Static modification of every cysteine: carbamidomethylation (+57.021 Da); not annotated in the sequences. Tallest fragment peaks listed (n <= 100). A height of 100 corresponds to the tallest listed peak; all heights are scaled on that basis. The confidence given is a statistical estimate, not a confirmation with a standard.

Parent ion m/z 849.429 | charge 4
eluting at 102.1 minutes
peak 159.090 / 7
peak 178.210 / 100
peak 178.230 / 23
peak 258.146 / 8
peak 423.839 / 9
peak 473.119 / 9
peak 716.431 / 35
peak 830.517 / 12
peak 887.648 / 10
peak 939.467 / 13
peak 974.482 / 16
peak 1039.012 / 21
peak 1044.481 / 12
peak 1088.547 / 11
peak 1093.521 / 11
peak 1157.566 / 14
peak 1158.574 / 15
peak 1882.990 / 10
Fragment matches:
716.431 → y7
1044.481 → b8
1157.566 → b9 +L
974.482 → b15^2
1039.012 → b16^2 +E
258.146 → y2-17
159.090 → immonium W
1158.574 → b9 M+1
Best hit: KPDQPYEWLSYK[+114.0429]QVAELSECIGSALIQK (60%)
Measured neutral mass: 3393.687 Da

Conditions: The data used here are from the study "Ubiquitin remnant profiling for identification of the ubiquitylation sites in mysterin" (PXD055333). Taxon: Homo sapiens. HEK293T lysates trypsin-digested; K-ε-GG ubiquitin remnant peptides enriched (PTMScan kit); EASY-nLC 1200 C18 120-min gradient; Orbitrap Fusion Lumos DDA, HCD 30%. The sample: strain: HEK293T; material: cells; genotype: mysterin RING finger mutant (H4014N) overexpression; extract: K-ε-GG ubiquitin remnant peptide enrichment. The digestion used trypsin. The spectra come from Orbitrap Fusion Lumos, and fragmentation was by HCD.